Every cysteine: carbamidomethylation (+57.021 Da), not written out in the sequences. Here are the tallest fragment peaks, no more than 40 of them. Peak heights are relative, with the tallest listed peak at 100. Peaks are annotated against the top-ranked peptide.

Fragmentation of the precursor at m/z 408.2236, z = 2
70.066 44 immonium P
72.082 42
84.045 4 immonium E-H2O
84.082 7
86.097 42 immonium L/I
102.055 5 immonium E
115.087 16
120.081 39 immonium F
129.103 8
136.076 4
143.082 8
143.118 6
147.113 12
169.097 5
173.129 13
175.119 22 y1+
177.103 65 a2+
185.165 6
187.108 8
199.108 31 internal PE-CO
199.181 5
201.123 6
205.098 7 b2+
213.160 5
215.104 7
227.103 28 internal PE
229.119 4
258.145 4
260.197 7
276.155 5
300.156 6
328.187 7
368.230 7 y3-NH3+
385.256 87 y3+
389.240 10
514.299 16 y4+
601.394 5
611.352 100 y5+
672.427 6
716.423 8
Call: GFPEPLR
P(correct): 95%
Modified residues: none | Monoisotopic mass: 814.4337 Da | Precursor error: -1.3 ppm | Share of listed intensity explained: 69% | Bond coverage: 4 of 6 | Taxon: Sordaria macrospora | Precursor neutral mass: 814.433 Da

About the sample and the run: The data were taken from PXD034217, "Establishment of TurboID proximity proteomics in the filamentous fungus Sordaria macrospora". Species sampled: Sordaria macrospora. The sample: material: mycelium; medium: Sordaria Westergaard's medium with 50 nM biotin and 40 mg/L arginine; time: 4 days growth; treatment: biotin boost 10 µM, 30 min; extract: biotin affinity purification (Strep-Tactin). Cleaved with trypsin. Data acquired on Q Exactive HF. Charge deconvolution was applied to those fragments whose charge was readable.